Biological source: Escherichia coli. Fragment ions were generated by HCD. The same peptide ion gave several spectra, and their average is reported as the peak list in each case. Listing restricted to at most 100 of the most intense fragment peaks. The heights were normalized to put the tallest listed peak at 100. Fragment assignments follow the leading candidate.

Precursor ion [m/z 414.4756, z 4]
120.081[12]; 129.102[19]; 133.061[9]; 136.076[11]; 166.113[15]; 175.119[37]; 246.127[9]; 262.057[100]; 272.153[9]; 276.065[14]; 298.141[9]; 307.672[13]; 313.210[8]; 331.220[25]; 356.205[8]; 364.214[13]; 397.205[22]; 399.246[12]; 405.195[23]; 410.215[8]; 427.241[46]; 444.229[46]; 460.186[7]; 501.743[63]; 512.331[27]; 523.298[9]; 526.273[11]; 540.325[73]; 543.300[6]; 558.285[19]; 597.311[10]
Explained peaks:
- 175.119: y1 +R
- 331.220: y2 +R
- 166.113: y2++
- 543.300: y4 +PD
- 272.153: y4++
- 307.672: y5++ +A
- 364.214: y6++ +L
- 444.229: y7++ +C[Carbamidomethyl]
- 501.743: y8++ +D
- 558.285: y9++ +I
- 356.205: b3 +QRA
- 427.241: b4 +A
- 540.325: b5 +L
- 313.210: y2-H2O
- 526.273: y4-NH3
- 597.311: y5-NH3
- 523.298: b5-NH3
- 399.246: a4
- 512.331: a5
- 276.065: int DC[Carbamidomethyl]
- 397.205: int LAPD
- 460.186: int DC[Carbamidomethyl]LA
ID: QRAALIDC[Carbamidomethyl]LAPDRR (confidence 99%)
Mods: carbamidomethylation on C8
Elemental formula: C68H119N25O21S
Theoretical neutral mass: 1653.8733 Da
Explained intensity: 71%
Backbone bonds with an ion: 10 of 13
Protein match: Outer membrane protein A (ompA, P0A910)
Residues: 316-329
Taxon: Escherichia coli
Stretches of unproven order: Q1-A3, P11-D12